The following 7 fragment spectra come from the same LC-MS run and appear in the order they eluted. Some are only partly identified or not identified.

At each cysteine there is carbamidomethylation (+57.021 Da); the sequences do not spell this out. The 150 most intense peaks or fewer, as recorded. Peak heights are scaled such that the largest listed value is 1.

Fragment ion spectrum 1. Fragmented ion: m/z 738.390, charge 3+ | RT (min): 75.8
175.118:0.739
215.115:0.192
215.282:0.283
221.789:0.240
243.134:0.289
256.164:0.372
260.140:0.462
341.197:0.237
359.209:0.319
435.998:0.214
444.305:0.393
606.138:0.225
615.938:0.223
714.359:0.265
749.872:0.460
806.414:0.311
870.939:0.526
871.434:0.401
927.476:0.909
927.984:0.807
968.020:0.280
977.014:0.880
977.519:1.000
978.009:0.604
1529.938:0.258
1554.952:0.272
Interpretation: MKVIEIAFTCYPVTDLRR selected as M+1
Est. probability: 0.90
Mods: only the fixed ones
Chemical formula: C99H162N26O27S2
Protein: Putative Lactoylglutathione lyase (NITMOv2_0453, A0A0K2G7P0)
Residues whose order the peaks leave open: M1-K2, F8-D15, L16-R17
Explained peaks: 977.519 -> y(16)++ isotope; 927.476 -> y(15)++; 977.014 -> y(16)++; 927.984 -> y(15)++ isotope; 175.118 -> y(1); 870.939 -> y(14)++; 260.140 -> b(2); 749.872 -> y(12)++; 871.434 -> y(14)++ isotope; 444.305 -> y(3); 359.209 -> b(3); 806.414 -> y(13)++; 243.134 -> internal IE; 714.359 -> y(11)++; 341.197 -> b(3)-H2O

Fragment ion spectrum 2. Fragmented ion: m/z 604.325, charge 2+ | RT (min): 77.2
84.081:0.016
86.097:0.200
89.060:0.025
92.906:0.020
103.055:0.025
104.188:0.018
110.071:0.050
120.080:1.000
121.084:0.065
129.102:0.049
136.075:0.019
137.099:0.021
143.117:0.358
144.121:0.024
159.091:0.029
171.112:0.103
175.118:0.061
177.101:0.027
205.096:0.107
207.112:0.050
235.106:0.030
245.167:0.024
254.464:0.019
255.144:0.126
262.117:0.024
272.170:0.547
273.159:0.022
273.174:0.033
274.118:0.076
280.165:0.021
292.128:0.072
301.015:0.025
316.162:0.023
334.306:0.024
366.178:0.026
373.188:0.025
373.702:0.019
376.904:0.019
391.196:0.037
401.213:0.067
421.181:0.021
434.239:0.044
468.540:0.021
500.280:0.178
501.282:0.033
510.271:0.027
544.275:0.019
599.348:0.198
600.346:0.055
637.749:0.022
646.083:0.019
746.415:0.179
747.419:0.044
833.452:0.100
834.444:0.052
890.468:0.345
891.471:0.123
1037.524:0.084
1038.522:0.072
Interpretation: GLFGSFVVEPR
Est. probability: 0.99
Mods: none
Chemical formula: C57H86N14O15
Protein: Plastocyanin-like domain-containing protein (NITMOv2_3660, A0A0K2GHG0)
Residues whose order the peaks leave open: G1-L2
Explained peaks: 120.080 -> immonium F; 272.170 -> y(2); 143.117 -> a(2); 890.468 -> y(8); 86.097 -> immonium L/I; 599.348 -> y(5); 746.415 -> y(6); 500.280 -> y(4); 255.144 -> y(2)-NH3; 891.471 -> y(8) isotope; 205.096 -> internal FG; 171.112 -> b(2); 833.452 -> y(7); 274.118 -> internal FGS-H2O; 292.128 -> internal FGS; 401.213 -> y(3); 121.084 -> immonium F isotope; 175.118 -> y(1); 600.346 -> y(5) isotope; 207.112 -> internal SF-CO; 747.419 -> y(6) isotope; 391.196 -> internal GSFV; 501.282 -> y(4) isotope; 273.174 -> y(2) isotope; 235.106 -> internal SF; 177.101 -> internal FG-CO; 510.271 -> y(9)-H2O++; 144.121 -> a(2) isotope

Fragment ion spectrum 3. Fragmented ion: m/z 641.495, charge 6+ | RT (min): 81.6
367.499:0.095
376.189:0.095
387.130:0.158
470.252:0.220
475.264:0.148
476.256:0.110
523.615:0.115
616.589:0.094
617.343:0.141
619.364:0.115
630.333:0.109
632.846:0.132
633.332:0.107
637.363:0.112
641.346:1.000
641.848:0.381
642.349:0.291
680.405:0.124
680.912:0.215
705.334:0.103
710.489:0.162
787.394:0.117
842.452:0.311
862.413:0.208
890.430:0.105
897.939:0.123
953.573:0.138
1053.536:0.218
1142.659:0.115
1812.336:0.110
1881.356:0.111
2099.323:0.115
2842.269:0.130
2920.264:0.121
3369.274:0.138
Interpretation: LLSHVSIDGWTELGERNEVHPFASIGGPPQHLGYK selected as M+3
Est. probability: 0.55
Not ruled out: LLSHVSIDGWTELGERN[+0.9840]EVHPFASIGGPPQHLGYK selected as M+2, 0.05
A deamidated peptide is hard to tell from a heavier isotope of the unmodified one.
Explained peaks (best match): 842.452 -> y(7); 470.252 -> y(8)++; 1053.536 -> y(10); 617.343 -> y(5); 619.364 -> b(6)-H2O; 523.615 -> y(15)+++; 637.363 -> b(6); 630.333 -> internal PPQHLG

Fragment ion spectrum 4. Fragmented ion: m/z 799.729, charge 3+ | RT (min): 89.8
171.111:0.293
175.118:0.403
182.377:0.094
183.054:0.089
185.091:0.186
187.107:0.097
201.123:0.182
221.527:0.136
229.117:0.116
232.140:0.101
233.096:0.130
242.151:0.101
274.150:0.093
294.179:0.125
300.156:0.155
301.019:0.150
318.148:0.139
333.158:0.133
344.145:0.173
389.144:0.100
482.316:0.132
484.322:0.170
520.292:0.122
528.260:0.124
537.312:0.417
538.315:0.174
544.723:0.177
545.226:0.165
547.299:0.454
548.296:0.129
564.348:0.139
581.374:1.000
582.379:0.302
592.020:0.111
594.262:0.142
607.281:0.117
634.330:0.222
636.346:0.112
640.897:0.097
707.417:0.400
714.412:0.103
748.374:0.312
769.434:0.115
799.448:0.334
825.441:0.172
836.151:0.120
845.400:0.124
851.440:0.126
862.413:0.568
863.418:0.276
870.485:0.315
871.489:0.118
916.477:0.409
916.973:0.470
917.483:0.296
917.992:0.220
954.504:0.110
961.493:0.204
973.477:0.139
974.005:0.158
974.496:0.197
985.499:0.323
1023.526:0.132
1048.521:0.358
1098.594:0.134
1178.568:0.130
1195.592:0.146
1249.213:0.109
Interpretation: VAIDEPTVQM[+15.9949]TFSVNNSPFAGR selected as M+1
Est. probability: 0.90
Mods: oxidation on M10
Chemical formula: C104H162N28O35S
Protein: Large ribosomal subunit assembly factor BipA (bipA, A0A0K2GJ89)
Residues whose order the peaks leave open: V1-A2, I3-E5, P6-V8, Q9-T11, P18-A20
Explained peaks: 862.413 -> y(8); 547.299 -> y(5); 175.118 -> y(1); 1048.521 -> y(10); 748.374 -> y(7); 171.111 -> b(2); 863.418 -> y(8) isotope; 634.330 -> y(6); 961.493 -> y(9); 825.441 -> b(8); 300.156 -> internal AID; 1195.592 -> y(11); 1178.568 -> y(11)-NH3; 528.260 -> b(5); 845.400 -> y(8)-NH3; 232.140 -> y(2); 274.150 -> y(5)++

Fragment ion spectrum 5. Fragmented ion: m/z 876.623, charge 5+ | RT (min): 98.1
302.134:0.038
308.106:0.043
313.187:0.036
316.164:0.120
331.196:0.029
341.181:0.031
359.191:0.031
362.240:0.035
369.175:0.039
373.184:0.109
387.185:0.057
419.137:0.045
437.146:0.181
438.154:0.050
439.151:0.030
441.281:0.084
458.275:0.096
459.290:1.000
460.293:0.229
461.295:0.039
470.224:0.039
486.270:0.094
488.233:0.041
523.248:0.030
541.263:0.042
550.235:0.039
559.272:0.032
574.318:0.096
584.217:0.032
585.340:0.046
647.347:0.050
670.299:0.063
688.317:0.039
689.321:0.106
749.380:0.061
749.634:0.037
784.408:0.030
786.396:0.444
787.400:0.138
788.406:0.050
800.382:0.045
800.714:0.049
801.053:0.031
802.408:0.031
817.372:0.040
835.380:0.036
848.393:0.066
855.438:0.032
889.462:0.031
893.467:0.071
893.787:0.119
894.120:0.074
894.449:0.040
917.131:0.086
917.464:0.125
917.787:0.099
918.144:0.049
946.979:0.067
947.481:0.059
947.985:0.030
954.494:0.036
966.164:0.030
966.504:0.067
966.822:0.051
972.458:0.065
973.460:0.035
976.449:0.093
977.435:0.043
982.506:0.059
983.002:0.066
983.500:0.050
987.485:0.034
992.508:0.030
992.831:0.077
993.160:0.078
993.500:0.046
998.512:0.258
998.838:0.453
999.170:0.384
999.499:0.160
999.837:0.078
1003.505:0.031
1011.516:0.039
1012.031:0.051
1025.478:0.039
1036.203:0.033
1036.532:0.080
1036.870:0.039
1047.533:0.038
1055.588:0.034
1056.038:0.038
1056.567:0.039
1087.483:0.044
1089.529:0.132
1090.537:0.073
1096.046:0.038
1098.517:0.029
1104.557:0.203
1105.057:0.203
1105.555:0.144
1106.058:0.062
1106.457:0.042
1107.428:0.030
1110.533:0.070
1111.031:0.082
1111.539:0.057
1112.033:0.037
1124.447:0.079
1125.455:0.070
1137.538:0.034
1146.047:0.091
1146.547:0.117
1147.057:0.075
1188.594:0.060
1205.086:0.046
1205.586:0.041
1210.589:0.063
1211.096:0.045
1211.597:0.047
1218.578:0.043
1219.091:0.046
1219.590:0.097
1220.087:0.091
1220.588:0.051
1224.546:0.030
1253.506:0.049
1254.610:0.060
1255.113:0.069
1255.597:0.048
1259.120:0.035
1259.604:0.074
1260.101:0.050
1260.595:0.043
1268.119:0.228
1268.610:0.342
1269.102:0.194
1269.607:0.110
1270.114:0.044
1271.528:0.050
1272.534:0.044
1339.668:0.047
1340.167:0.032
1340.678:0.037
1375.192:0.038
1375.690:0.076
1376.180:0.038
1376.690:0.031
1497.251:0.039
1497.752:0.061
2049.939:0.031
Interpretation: GTEVTAEFCEFLPFAGIVVNTRPFKVENHDADPDDPKSK selected as M+2
Est. probability: 0.99
Mods: only the fixed ones
Chemical formula: C195H294N50O63S
Protein: Rhamnogalacturonan lyase domain-containing protein (NITMOv2_3655, A0A0K2GHF5)
Residues whose order the peaks leave open: G1-V4, C9-E10, G16-I17, V19-N20, T21-N28, A31-D32, P33-D34, K37-K39
Explained peaks: 459.290 -> y(4); 998.838 -> y(27)+++ isotope; 786.396 -> y(7); 999.170 -> y(27)+++ 2nd isotope; 998.512 -> y(27)+++; 460.293 -> y(4) isotope; 437.146 -> internal EFC; 999.499 -> y(27)+++ 3rd isotope; 787.400 -> y(7) isotope; 1089.529 -> y(19)-H2O++; 917.464 -> y(25)+++ isotope; 316.164 -> internal PFA; 373.184 -> internal PFAG; 689.321 -> b(7) isotope; 574.318 -> y(5); 486.270 -> internal PFAGI; 917.131 -> y(25)+++; 441.281 -> y(4)-H2O; 1036.532 -> y(28)+++ isotope; 1124.447 -> b(10); 1375.690 -> y(25)++ isotope; 1259.604 -> b(23)-H2O++; 893.467 -> y(24)+++; 1125.455 -> b(10) isotope; 1255.113 -> y(22)++ isotope; 966.504 -> y(26)+++ isotope; 972.458 -> y(9); 670.299 -> b(7)-H2O; 1497.752 -> y(27)++ isotope; 1254.610 -> y(22)++; 387.185 -> b(4); 1260.101 -> b(23)-H2O++ isotope; 438.154 -> internal EFC isotope; 788.406 -> y(7) 2nd isotope; 1271.528 -> b(11); 1253.506 -> b(11)-H2O; 1339.668 -> y(24)++; 585.340 -> internal PFAGIV; 1205.086 -> y(21)++; 419.137 -> internal EFC-H2O; 1087.483 -> y(10); 1272.534 -> b(11) isotope; 1260.595 -> b(23)-H2O++ 2nd isotope; 308.106 -> internal FC; 1106.457 -> b(10)-H2O; 541.263 -> b(6)-H2O; 488.233 -> b(5); 1205.586 -> y(21)++ isotope; 817.372 -> b(8)-H2O; 461.295 -> y(4) 2nd isotope; 470.224 -> b(5)-H2O; 369.175 -> b(4)-H2O; 688.317 -> b(7); 550.235 -> internal CEFL; 1036.870 -> y(28)+++ 2nd isotope; 1497.251 -> y(27)++; 1375.192 -> y(25)++; 302.134 -> internal TAE; 1376.180 -> y(25)++ 2nd isotope; 1340.678 -> y(24)++ 2nd isotope; 835.380 -> b(8); 313.187 -> internal VVN; 973.460 -> y(9) isotope; 362.240 -> y(3); 1036.203 -> y(28)+++; 559.272 -> b(6); 1340.167 -> y(24)++ isotope; 584.217 -> internal FCEF; 341.181 -> internal DPK; 359.191 -> a(4); 1376.690 -> y(25)++ 3rd isotope; 1224.546 -> y(11); 966.164 -> y(26)+++; 1098.517 -> y(19)++

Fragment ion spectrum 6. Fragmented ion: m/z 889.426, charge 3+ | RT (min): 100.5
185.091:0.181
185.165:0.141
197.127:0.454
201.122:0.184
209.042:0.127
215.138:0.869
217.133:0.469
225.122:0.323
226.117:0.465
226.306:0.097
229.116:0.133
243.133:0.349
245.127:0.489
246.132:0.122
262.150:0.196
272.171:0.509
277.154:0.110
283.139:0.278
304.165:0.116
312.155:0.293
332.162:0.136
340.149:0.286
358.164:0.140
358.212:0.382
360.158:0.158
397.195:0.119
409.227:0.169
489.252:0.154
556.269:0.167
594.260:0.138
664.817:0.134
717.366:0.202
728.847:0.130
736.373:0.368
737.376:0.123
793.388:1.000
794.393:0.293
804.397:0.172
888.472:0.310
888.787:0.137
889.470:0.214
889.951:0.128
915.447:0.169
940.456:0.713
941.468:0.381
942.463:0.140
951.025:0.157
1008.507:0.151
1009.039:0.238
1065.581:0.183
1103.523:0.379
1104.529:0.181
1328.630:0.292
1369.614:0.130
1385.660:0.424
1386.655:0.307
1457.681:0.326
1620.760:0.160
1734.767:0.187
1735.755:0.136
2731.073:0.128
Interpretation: ELSPFLMLDYAGPQYFGPTEHPR selected as M+1
Est. probability: 0.99
Mods: none
Chemical formula: C124H177N29O35S
Protein: Putative Quercetin 2,3-dioxygenase (NITMOv2_0011, A0A0K2G6A6)
Residues whose order the peaks leave open: E1-L2, S3-L8, D9-Y10, P13-Q14, P18-E20, P22-R23
Explained peaks: 793.388 -> y(7); 215.138 -> a(2); 940.456 -> y(8); 272.171 -> y(2); 245.127 -> internal PF; 217.133 -> internal PF-CO; 226.117 -> internal PQ; 1385.660 -> y(12); 358.212 -> internal PFL; 1103.523 -> y(9); 736.373 -> y(6); 243.133 -> b(2); 225.122 -> b(2)-H2O; 1386.655 -> y(12) isotope; 312.155 -> b(3)-H2O; 794.393 -> y(7) isotope; 1328.630 -> y(11); 283.139 -> internal GPQ; 1734.767 -> y(15); 201.122 -> internal LS; 185.091 -> internal SP; 1104.529 -> y(9) isotope; 409.227 -> y(3); 556.269 -> b(5)-H2O; 360.158 -> internal MLD; 489.252 -> internal PFLM; 664.817 -> y(11)++; 229.116 -> internal LD; 728.847 -> y(13)++; 737.376 -> y(6) isotope; 246.132 -> internal PF isotope; 397.195 -> y(7)++

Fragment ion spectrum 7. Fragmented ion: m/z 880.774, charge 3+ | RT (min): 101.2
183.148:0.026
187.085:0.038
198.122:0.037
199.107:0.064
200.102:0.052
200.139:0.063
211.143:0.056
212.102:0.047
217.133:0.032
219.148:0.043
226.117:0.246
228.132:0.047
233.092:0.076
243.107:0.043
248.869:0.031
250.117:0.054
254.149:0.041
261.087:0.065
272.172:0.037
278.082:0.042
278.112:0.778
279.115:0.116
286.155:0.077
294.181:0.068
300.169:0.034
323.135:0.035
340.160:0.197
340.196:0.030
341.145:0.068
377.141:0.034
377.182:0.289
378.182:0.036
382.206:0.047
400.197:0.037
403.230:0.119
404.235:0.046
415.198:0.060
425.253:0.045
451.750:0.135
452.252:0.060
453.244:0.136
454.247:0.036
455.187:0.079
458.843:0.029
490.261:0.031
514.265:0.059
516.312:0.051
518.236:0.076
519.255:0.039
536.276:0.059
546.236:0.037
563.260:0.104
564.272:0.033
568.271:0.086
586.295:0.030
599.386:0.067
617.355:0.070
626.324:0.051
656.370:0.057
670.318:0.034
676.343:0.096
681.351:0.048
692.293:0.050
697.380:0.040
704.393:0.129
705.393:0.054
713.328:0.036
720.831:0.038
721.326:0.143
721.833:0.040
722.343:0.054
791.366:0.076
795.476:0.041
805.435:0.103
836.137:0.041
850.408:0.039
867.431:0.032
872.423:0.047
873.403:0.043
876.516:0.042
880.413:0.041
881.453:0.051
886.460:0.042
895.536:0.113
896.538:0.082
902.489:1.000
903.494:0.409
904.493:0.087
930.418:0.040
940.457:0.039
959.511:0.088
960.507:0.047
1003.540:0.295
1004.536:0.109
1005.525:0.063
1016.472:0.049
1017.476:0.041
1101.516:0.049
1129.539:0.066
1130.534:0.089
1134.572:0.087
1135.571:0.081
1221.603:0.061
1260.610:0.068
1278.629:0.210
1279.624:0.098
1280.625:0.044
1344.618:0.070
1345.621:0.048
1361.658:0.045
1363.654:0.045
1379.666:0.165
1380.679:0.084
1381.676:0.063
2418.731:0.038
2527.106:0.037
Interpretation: YNVWLDP[+15.9949]QNLTGSMTPTSTIRID selected as M+2
Est. probability: 0.90
Mods: oxidation on P7
Chemical formula: C115H180N30O39S
Protein: EfeO-type cupredoxin-like domain-containing protein (NITMOv2_4044, A0A0K2GHJ8)
Residues whose order the peaks leave open: Y1-N2, P7-L10, R21-D23
Explained peaks: 902.489 -> y(8); 278.112 -> b(2); 903.494 -> y(8) isotope; 1003.540 -> y(9); 377.182 -> b(3); 1278.629 -> y(12); 1379.666 -> y(13); 451.750 -> y(8)++; 704.393 -> y(6); 403.230 -> y(3); 279.115 -> b(2) isotope; 1004.536 -> y(9) isotope; 563.260 -> b(4); 805.435 -> y(7); 1279.624 -> y(12) isotope; 676.343 -> b(5); 904.493 -> y(8) 2nd isotope; 1134.572 -> y(10); 1380.679 -> y(13) isotope; 1135.571 -> y(10) isotope; 286.155 -> internal VW; 233.092 -> internal MT; 791.366 -> b(6); 617.355 -> y(5); 1260.610 -> y(12)-H2O; 261.087 -> b(2)-NH3; 199.107 -> internal TP; 200.139 -> internal NL-CO; 1381.676 -> y(13) 2nd isotope; 1221.603 -> y(11); 415.198 -> internal WLD; 452.252 -> y(8)++ isotope; 514.265 -> internal VWLD; 656.370 -> internal PTSTIR; 705.393 -> y(6) isotope; 250.117 -> a(2); 516.312 -> y(4); 681.351 -> y(13)-H2O++; 228.132 -> internal NL; 404.235 -> y(3) isotope; 1361.658 -> y(13)-H2O; 1280.625 -> y(12) 2nd isotope; 243.107 -> internal QN; 546.236 -> b(4)-NH3; 400.197 -> internal NVW; 272.172 -> internal WL-CO; 378.182 -> b(3) isotope; 300.169 -> internal WL

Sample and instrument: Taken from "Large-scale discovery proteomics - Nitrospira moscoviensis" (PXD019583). This sample is of Nitrospira moscoviensis origin. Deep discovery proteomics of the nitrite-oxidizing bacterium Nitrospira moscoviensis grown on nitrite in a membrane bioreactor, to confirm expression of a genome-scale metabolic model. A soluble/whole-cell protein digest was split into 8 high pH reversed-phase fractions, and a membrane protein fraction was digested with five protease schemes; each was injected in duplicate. The sample: run type: fraction series; strain: M-1; genome: NZ_CP011801.1; material: cells; medium: NOB mineral salts medium with nitrite; setting: membrane bioreactor, steady state; extract: soluble protein fraction, high pH reversed-phase fractionated; fraction: high pH fraction 7. Proteolytic enzyme: trypsin. Instrument used: Q Exactive.